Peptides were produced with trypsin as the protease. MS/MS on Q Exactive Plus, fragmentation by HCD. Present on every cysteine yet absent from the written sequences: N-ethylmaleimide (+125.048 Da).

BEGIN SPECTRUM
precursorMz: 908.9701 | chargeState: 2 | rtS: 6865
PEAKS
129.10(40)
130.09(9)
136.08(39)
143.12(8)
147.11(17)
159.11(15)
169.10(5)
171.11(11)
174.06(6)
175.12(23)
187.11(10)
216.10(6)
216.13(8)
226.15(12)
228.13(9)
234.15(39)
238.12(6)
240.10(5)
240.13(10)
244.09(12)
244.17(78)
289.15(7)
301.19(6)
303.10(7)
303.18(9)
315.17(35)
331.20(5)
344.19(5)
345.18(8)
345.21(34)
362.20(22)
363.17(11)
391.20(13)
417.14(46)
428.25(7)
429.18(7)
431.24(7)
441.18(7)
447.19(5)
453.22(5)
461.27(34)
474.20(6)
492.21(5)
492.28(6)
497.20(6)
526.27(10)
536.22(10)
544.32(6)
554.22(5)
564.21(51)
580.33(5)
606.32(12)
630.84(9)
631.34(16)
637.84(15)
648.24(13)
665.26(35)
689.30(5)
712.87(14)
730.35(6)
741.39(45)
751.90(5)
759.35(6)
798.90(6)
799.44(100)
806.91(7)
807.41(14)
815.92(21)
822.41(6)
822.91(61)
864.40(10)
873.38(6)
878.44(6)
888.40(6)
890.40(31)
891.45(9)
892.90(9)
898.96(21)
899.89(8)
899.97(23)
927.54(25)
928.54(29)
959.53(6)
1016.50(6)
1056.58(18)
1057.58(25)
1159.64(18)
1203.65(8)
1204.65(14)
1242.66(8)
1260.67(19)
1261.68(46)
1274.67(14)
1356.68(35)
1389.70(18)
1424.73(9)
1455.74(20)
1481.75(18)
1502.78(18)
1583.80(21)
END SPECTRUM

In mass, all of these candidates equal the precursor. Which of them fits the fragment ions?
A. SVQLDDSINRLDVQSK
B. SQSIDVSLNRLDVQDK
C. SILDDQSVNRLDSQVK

It's A: SVQLDDSINRLDVQSK.

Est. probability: 99%
Marked peaks: y1-H2O (129.10), y1-NH3 (130.09), y1 (147.11), a2 (159.11), b2-H2O (169.10), b2 (187.11), y2-H2O (216.13), y2 (234.15), b3 (315.17), y3-H2O (344.19), y3-NH3 (345.18), y3 (362.20), b4 (428.25), y4 (461.27), y10(2+) (580.33), y11(2+) (637.84), y13(2+) (751.90), y14-H2O(2+) (806.91), y14-NH3(2+) (807.41), y14(2+) (815.92), precursor-H2O(2+) (899.97), y8 (959.53), y10 (1159.64), y11 (1274.67), b12 (1356.68), y12 (1389.70), b13 (1455.74), y13 (1502.78), b14 (1583.80)